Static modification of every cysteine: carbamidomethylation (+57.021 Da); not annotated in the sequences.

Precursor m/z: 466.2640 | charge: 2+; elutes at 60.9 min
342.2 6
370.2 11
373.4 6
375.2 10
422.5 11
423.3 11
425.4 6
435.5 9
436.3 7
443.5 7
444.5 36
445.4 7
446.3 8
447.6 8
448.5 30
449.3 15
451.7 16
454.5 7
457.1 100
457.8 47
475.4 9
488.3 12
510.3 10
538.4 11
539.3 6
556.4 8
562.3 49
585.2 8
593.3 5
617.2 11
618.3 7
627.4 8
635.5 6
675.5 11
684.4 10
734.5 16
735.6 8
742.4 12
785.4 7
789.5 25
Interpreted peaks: y5 475.4, y6 +S 562.3, y7 +I 675.5, y8 +N 789.5, b3 +(+43.01)-VNI 370.2, b6 +SAG 585.2, b7 +V 684.4, b8 +T 785.4, b5-18 510.3, a3 342.2, prec-18^2 457.1
Top hit: (+43.01)-VNISAGVTK [0.90]
Mods: carbamylation on the N-terminus | Formula: C39H70N12O14 | Intensity explained: 41% | Bond coverage: 7 of 8 | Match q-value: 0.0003 | Taxon: Bacillus subtilis | Precursor neutral mass: 930.513 Da | Order not shown by the fragments: A5-G6

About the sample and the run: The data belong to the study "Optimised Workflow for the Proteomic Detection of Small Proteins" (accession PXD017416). The sample was prepared from Bacillus subtilis subsp. subtilis str. 168. Sample details: strain: 168 trp+; material: cells; extract: Lys-C digest; method: LTQ Orbitrap Elite, CID. The data were collected using CID fragmentation. MS2 resolution: low (0.5 m/z tolerance).